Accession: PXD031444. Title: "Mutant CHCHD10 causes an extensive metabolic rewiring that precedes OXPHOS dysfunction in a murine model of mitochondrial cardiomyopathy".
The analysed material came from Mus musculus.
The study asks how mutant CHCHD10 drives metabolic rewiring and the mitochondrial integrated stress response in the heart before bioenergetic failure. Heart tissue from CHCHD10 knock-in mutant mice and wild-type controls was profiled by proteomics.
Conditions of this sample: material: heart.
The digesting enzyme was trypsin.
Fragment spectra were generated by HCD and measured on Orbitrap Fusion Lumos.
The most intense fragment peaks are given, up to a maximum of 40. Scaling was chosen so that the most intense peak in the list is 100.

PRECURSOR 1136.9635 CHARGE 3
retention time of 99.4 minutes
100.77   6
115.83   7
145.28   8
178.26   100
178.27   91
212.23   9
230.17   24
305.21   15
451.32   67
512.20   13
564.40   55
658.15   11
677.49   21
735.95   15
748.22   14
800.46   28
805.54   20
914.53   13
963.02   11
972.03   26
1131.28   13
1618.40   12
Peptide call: EK(+304.21)SEFK(+304.21)LELDDVTSNMEQIIK(+304.21) (90%)
Mods: a TMTpro tag on K2, a TMTpro tag on K6 and a TMTpro tag on K21
Molecular formula: C132[13C]21H253N29[15N]6O48S
Matched intensity: 49%
Precursor neutral mass: 3407.869 Da
Order not shown by the fragments: E1-L7, L9-D10, V12-E17
Interpreted peaks:
100.77   6 unassigned
115.83   7 unassigned
145.28   8 unassigned
178.26   100 unassigned
178.27   91 unassigned
212.23   9 unassigned
230.17   24 unassigned
305.21   15 whole tag
451.32   67 y1
512.20   13 unassigned
564.40   55 y2
658.15   11 unassigned
677.49   21 y3
735.95   15 b7 2+
748.22   14 unassigned
800.46   28 b8 2+
805.54   20 y4
914.53   13 b10 2+
963.02   11 b11-H2O 2+
972.03   26 b11 2+
1131.28   13 p-NH3 3+
1618.40   12 unassigned